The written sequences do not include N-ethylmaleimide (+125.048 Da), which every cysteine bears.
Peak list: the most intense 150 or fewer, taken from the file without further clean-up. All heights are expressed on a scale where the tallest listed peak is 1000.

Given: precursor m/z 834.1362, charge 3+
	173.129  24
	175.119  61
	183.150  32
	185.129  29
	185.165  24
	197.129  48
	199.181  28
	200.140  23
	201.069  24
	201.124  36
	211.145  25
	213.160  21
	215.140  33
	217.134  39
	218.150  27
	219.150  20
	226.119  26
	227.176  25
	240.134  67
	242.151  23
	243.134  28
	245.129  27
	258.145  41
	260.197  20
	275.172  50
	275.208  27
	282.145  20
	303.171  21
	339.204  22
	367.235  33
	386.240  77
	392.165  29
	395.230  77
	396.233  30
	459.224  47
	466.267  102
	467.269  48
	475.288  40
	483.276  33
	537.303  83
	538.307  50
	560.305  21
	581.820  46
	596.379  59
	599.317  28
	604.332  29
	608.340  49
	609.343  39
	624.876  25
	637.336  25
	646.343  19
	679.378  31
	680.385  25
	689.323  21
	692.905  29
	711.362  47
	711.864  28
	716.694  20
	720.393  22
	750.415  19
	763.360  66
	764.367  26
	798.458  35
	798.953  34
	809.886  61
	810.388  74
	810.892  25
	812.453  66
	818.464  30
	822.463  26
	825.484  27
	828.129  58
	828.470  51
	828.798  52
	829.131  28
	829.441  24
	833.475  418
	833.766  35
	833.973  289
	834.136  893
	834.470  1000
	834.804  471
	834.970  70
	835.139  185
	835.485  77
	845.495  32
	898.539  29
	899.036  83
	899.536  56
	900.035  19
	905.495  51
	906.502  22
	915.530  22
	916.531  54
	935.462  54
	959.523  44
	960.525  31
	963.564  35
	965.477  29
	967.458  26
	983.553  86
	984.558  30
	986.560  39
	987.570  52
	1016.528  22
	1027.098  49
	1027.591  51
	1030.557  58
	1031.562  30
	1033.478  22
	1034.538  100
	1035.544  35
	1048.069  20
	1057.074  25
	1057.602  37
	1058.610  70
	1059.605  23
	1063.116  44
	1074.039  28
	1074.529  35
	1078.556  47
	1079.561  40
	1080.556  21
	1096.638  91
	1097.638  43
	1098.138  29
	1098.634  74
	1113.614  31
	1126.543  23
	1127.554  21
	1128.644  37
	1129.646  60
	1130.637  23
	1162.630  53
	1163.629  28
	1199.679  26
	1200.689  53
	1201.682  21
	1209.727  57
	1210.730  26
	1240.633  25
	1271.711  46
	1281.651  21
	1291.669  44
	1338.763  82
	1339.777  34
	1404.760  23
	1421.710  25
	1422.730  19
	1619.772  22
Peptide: LRVDDLLSALLEKESTIESLQK (near certain)
Mods: none
Precursor mass error: +2.9 ppm
Share of listed intensity explained: 46%
Protein: Kinesin-like kinetochore motor protein CENP-meta (cmet, Q9NCG0)
Location: 621-642
Taxon: Drosophila melanogaster
Residues the ladder does not order: L1-D5, S8-A9, T16-I17, Q21-K22
What each peak is:
- 258.145: y2-NH3
- 275.172: y2
- 475.288: y4
- 483.276: b9-H2O++
- 581.820: y10++
- 599.317: b5
- 604.332: y5
- 637.336: y11-H2O++
- 646.343: y11++
- 750.415: y13-H2O++
- 798.458: b14++
- 798.953: b14++ iso1
- 818.464: y7
- 825.484: b7
- 828.129: p-H2O+++
- 828.470: p-H2O+++ iso1
- 828.798: p-H2O+++ iso2
- 829.131: p-H2O+++ iso3
- 834.136: p+++
- 834.470: p+++ iso1
- 834.804: p+++ iso2
- 835.139: p+++ iso3
- 905.495: y8
- 906.502: y8 iso1
- 983.553: b9
- 984.558: b9 iso1
- 1016.528: y9-H2O
- 1034.538: y9
- 1035.544: y9 iso1
- 1048.069: b19-H2O++
- 1057.074: b19++
- 1096.638: b10
- 1097.638: b10 iso1
- 1113.614: b20++
- 1162.630: y10
- 1163.629: y10 iso1
- 1209.727: b11
- 1210.730: b11 iso1
- 1291.669: y11
- 1338.763: b12
- 1339.777: b12 iso1
- 1404.760: y12

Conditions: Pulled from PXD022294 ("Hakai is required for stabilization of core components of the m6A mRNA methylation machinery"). Taxonomy: Drosophila melanogaster. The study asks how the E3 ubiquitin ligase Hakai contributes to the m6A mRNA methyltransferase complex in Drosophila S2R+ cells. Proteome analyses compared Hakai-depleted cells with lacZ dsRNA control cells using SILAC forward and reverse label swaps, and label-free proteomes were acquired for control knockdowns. Recorded for this sample: strain: S2R+; material: cells; genotype: control knockdown (lacZ dsRNA). Digestion was done with trypsin. How were the spectra acquired? On Q Exactive Plus, using HCD.